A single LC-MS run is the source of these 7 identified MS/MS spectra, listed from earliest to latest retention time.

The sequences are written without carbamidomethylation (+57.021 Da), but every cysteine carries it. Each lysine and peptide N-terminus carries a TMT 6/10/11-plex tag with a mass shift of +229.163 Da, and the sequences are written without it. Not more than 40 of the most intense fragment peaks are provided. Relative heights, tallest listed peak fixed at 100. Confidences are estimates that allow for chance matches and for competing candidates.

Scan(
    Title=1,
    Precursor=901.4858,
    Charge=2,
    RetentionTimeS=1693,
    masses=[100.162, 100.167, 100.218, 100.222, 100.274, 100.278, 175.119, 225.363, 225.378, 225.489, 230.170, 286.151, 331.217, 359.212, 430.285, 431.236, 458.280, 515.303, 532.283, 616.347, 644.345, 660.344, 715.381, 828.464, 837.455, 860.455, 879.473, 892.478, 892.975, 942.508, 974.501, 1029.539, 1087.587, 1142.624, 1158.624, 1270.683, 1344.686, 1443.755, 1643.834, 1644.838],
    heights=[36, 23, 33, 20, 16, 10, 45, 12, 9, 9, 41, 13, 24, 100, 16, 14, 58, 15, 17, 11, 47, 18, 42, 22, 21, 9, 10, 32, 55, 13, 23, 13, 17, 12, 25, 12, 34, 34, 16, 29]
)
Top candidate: EVGEAINSIQTGAQR
Match confidence: 99%
Interpreted peaks:
175.12  y1
230.17  intact tag
286.15  y2-NH3
331.22  a1
359.21  b1
430.29  a2
431.24  y4
458.28  b2
515.30  b3
532.28  y5
616.35  a4
644.35  b4
660.34  y6
715.38  b5
828.46  b6
860.46  y8
892.48  prec-H2O++
892.98  prec-NH3++
942.51  b7
974.50  y9
1029.54  b8
1087.59  y10
1142.62  b9
1158.62  y11
1270.68  b10
1344.69  y13
1443.76  y14

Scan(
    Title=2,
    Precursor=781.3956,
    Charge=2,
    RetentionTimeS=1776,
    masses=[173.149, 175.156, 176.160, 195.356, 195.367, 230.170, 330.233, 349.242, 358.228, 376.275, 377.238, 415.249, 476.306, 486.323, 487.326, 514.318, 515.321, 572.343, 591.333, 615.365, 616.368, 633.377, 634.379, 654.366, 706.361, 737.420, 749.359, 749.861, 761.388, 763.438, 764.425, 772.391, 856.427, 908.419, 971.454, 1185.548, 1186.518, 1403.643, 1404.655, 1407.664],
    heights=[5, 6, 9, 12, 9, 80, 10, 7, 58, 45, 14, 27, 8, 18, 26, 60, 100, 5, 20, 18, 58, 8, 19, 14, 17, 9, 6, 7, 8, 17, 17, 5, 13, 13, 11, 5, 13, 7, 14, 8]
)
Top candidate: FVDDSDYDK
Match confidence: 99%
Interpreted peaks:
230.17  intact tag
349.24  a1
376.28  y1
377.24  b1
476.31  b2
591.33  b3
654.37  y3
706.36  b4
772.39  prec-H2O++
856.43  y5
908.42  b6
971.45  y6
1185.55  y8
1186.52  b8

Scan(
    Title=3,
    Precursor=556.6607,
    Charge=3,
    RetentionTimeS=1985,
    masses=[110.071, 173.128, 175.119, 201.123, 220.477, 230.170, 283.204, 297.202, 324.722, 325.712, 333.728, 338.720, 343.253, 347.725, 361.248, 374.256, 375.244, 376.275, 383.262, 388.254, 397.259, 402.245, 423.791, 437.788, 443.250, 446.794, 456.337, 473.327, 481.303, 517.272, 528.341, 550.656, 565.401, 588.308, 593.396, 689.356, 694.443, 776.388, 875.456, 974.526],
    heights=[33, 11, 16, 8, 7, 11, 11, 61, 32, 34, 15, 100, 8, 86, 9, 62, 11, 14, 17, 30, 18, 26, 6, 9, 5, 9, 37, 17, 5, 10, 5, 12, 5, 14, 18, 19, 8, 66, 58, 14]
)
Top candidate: ILHTVVSTADQVR
Match confidence: 99%
Interpreted peaks:
110.07  Imm-H
173.13  TV-CO internal
175.12  y1
201.12  TV internal
230.17  intact tag
297.20  b3++
338.72  b4-H2O++
343.25  b1
347.73  b4++
388.25  b5-H2O++
397.26  b5++
402.25  y3
437.79  b6-H2O++
446.79  b6++
456.34  b2
481.30  b7-H2O++
517.27  y4
550.66  prec-H2O+++
565.40  a3
588.31  y5
593.40  b3
689.36  y6
694.44  b4
776.39  y7
875.46  y8
974.53  y9

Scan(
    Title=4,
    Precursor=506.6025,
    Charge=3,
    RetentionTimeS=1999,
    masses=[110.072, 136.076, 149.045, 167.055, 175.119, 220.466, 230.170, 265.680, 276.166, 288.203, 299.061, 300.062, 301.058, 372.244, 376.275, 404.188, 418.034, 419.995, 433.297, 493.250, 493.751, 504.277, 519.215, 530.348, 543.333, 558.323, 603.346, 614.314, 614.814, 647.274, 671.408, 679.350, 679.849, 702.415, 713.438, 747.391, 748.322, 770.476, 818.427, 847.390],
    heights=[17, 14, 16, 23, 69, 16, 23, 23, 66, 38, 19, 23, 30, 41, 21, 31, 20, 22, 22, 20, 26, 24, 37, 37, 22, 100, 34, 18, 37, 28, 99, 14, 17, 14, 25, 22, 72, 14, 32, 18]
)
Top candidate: AAWLVTQDNDR
Match confidence: 99%
Interpreted peaks:
175.12  y1
230.17  intact tag
372.24  b2
404.19  y3
519.22  y4
558.32  b3
647.27  y5
671.41  b4
748.32  y6
770.48  b5
847.39  y7

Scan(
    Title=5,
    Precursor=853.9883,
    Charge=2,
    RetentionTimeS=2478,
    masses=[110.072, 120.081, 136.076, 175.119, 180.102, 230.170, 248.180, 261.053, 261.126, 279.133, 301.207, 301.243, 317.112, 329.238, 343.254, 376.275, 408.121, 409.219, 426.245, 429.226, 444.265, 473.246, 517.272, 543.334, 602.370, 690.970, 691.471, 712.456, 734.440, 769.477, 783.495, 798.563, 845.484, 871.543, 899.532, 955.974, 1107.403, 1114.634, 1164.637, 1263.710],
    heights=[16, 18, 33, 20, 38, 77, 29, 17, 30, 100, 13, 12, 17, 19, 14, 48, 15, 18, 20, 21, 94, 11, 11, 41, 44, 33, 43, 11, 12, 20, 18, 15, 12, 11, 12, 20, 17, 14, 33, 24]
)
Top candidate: VDVPIELQGTPPGR
Match confidence: 90%
Interpreted peaks:
175.12  y1
230.17  intact tag
301.24  a1
329.24  b1
409.22  y4-NH3
426.25  y4
444.27  b2
543.33  b3
1164.64  y11
1263.71  y12

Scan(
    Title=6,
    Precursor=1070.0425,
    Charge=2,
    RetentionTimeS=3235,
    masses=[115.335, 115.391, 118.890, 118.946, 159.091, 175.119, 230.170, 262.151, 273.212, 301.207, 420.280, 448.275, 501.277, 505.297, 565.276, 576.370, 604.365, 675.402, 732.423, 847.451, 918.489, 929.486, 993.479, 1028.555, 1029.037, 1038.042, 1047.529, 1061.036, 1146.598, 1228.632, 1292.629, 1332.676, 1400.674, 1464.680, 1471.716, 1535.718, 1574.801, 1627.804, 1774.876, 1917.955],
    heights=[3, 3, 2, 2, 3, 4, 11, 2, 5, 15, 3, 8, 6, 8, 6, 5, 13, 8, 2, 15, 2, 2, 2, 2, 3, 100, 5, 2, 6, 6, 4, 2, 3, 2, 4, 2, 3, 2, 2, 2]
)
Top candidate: AFGVAGDAEVWLEGVM(ox)SR
Match confidence: 99%
Interpreted peaks:
159.09  Imm-W
175.12  y1
230.17  intact tag
262.15  y2
273.21  a1
301.21  b1
420.28  a2
448.28  b2
501.28  y5-CH4SO
505.30  b3
565.28  y5
576.37  a4
604.37  b4
675.40  b5
732.42  b6
847.45  b7
918.49  b8
929.49  y8-CH4SO
993.48  y8
1028.56  y9-CH4SO
1038.04  prec-CH4SO++
1047.53  b9
1061.04  prec-H2O++
1146.60  b10
1228.63  y11-CH4SO
1292.63  y11
1332.68  b11
1400.67  y13-CH4SO
1464.68  y13
1471.72  y14-CH4SO
1535.72  y14
1574.80  b13
1627.80  y16-CH4SO
1774.88  y17-CH4SO

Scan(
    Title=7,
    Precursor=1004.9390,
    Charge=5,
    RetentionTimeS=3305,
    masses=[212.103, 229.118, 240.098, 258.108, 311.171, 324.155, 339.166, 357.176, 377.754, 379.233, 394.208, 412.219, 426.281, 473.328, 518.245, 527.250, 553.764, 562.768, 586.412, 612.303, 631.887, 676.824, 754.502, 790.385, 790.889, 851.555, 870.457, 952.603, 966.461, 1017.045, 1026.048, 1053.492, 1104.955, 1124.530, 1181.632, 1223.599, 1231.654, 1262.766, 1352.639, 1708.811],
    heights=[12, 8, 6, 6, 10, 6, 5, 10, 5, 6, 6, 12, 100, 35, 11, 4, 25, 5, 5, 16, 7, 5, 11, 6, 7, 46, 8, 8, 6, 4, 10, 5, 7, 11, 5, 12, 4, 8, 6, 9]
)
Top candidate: TEEETFSAVEQVEPPEPTFDKPGTETLPTLPNVTPPALPK
Match confidence: 90%
Interpreted peaks:
212.10  PN internal
229.12  VE internal
240.10  EQ-H2O internal
258.11  EQ internal
311.17  PNV internal
324.16  EPP internal
339.17  VEQ-H2O internal
357.18  VEQ internal
377.75  y5++
379.23  PPAL internal
412.22  PNVT internal
426.28  y6++
473.33  y2
586.41  y3
631.89  y10++
754.50  y5
851.56  y6
952.60  y7
966.46  b6
1053.49  b7
1104.96  y27+++
1124.53  b8
1223.60  b9
1262.77  y10
1352.64  b10
1708.81  b13

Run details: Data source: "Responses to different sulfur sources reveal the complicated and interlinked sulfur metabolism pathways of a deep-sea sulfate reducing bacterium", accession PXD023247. This sample is of Oceanidesulfovibrio marinus origin. Sample details: run type: fraction series; strain: CS1; material: cells. The protease here was trypsin. Acquisition: HCD on Q Exactive Plus.